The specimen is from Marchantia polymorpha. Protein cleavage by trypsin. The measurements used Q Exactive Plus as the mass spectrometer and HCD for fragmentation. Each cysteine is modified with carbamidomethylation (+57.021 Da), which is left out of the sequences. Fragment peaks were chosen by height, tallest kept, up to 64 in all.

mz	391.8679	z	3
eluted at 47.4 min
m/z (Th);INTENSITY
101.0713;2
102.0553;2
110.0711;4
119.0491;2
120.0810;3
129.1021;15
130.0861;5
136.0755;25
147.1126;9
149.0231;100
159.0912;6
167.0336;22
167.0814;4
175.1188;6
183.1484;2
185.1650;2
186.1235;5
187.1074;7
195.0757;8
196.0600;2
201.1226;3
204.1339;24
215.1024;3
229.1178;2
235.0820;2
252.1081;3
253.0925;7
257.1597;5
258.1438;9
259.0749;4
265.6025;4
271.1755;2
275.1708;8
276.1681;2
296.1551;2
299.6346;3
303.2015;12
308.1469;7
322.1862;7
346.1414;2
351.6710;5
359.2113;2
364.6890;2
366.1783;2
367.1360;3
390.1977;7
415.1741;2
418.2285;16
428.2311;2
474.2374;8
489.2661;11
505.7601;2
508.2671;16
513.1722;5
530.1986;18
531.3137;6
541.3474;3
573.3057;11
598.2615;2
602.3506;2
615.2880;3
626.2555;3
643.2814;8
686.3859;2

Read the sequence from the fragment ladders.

The precursor's neutral mass is 1172.582 Da, given m/z 391.8679 and charge 3+.

Reading from the C-terminal end, the y series starts at water plus a proton (19.018):
y1 147.1126: +128.0948 = K
y2 204.1339: +57.0213 = G
y3 303.2015: +99.0676 = V
y4 418.2285: +115.0270 = D
y5 531.3137: +113.0852 = L/I
Subtract the last y ion from the whole peptide (MH+): 642.28 = a stretch of undetermined residues

b series read N-terminus first; origin at a proton (1.007):
b? 415.1741: +414.1668 = a stretch of undetermined residues
b? 530.1986: +115.0245 = D
b? 643.2814: +113.0828 = L/I

Result: [414.1668]DLLDVGK, incomplete where a mass is shown. Any L could be I.

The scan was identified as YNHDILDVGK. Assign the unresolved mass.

414.1668: YNH, 414.165 by calculation
The whole peptide comes to 1172.583 Da, against 1172.582 measured.

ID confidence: high, 99%
Marked peaks: {"y1 +K": 147.1126, "y2 +G": 204.1339, "y3 +V": 303.2015, "y4 +D": 418.2285, "y5 +L": 531.3137, "b3 +YNH": 415.1741, "b4 +D": 530.1986, "b4 2+": 265.6025, "b5 +I": 643.2814, "y1-H2O": 129.1021, "y1-NH3": 130.0861, "y2-H2O": 186.1235, "y2-NH3": 187.1074, "b4-NH3": 513.1722, "b5-NH3": 626.2555, "a5": 615.2880, "int HDI": 366.1783, "int NHD": 367.1360, "immonium H": 110.0711, "immonium Y": 136.0755}
Probable second peptide in the scan: KMVDVLVDQK, charge 3, m/z 392.22; its peaks: y2 275.1708, b3 359.2113, y3 390.1977, b4 474.2374, y4 489.2661, b5 573.3057, y5 602.3506, b6 686.3859